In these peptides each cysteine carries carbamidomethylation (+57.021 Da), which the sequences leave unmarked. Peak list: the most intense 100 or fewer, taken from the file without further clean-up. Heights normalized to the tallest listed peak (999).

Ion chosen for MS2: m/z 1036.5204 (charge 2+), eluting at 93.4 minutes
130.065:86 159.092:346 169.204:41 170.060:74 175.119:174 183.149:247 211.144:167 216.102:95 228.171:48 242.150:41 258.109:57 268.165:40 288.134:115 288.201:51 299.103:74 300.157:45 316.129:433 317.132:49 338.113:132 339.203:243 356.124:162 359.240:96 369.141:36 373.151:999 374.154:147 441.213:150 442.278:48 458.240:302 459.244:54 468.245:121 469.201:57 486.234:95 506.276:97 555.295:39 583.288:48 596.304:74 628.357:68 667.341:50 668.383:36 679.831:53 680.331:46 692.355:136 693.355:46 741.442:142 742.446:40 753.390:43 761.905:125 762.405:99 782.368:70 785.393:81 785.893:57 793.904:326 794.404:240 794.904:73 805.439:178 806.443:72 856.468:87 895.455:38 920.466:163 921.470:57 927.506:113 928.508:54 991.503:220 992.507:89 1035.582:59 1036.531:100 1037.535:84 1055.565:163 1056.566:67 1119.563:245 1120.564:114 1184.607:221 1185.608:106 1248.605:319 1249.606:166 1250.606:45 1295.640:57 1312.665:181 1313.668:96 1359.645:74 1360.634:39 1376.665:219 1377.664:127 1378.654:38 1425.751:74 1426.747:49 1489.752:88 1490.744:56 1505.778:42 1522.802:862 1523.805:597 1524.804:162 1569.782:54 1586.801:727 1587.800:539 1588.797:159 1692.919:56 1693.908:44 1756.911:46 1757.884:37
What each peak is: y1 +R at 175.119, y2 +L at 288.201, y3 +A at 359.240, y4 +M(+15.99) at 506.276, y5 +W at 692.355, y6 +L at 805.439, y7 +D at 920.466, y8 +A at 991.503, y9 +Q at 1119.563, y10 +E at 1248.605, y11 +Q at 1376.665, y12 +L at 1489.752, y13 +P at 1586.801, y13++ at 793.904, y15 +GL at 1756.911, b2 +WE at 316.129, b3 +G at 373.151, b4 +L at 486.234, b5 +P at 583.288, y4-CH4SO at 442.278, y5-CH4SO at 628.357, y6-CH4SO at 741.442, y7-CH4SO at 856.468, y8-CH4SO at 927.506, y9-CH4SO at 1055.565, y10-CH4SO at 1184.607, y11-CH4SO at 1312.665, y11-NH3 at 1359.645, y11-H2O++ at 679.831, y12-CH4SO at 1425.751, y13-CH4SO at 1522.802, y13-NH3 at 1569.782, y13-CH4SO++ at 761.905, y13-NH3++ at 785.393, y15-CH4SO at 1692.919, a2 at 288.134, a4 at 458.240, a5 at 555.295, internal LP-CO at 183.149, internal LP at 211.144, internal LQ at 242.150, internal QE at 258.109, internal GLP at 268.165, internal EGL at 300.157, internal PLQ at 339.203, internal PLQE at 468.245, internal PLQEQ at 596.304, internal PLQEQA at 667.341, W immonium at 159.092, b2 isotope at 317.132, b3 isotope at 374.154, a4 isotope at 459.244, y11-H2O++ isotope at 680.331, y5 isotope at 693.355, y6-CH4SO isotope at 742.446, y13-CH4SO++ isotope at 762.405, y13-NH3++ isotope at 785.893, y13++ isotope at 794.404, y13++ 2nd isotope at 794.904, y6 isotope at 806.443, y7 isotope at 921.470, y8-CH4SO isotope at 928.508, y8 isotope at 992.507, y9-CH4SO isotope at 1056.566, y9 isotope at 1120.564, y10-CH4SO isotope at 1185.608, y10 isotope at 1249.606, y10 2nd isotope at 1250.606, y11-CH4SO isotope at 1313.668, y11 isotope at 1377.664, y12-CH4SO isotope at 1426.747, y12 isotope at 1490.744, y13-CH4SO isotope at 1523.805, y13-CH4SO 2nd isotope at 1524.804, y13 isotope at 1587.800, y13 2nd isotope at 1588.797, y15-CH4SO isotope at 1693.908
Sequences that fit:
1) WEGLPLQEQADLWM(+15.99)ALR, probability 99%
PTMs: oxidation on M14; Chemical formula: C94H142N24O27S; Precursor error: +3.2 ppm; Bond coverage: 15 of 16; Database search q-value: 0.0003; Order not shown by the fragments: W1-E2

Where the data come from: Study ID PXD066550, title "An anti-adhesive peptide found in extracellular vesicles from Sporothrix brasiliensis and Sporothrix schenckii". The sample was prepared from Sporothrix sp. Digest: trypsin. Fragmentation: HCD; instrument: Orbitrap Exploris 480.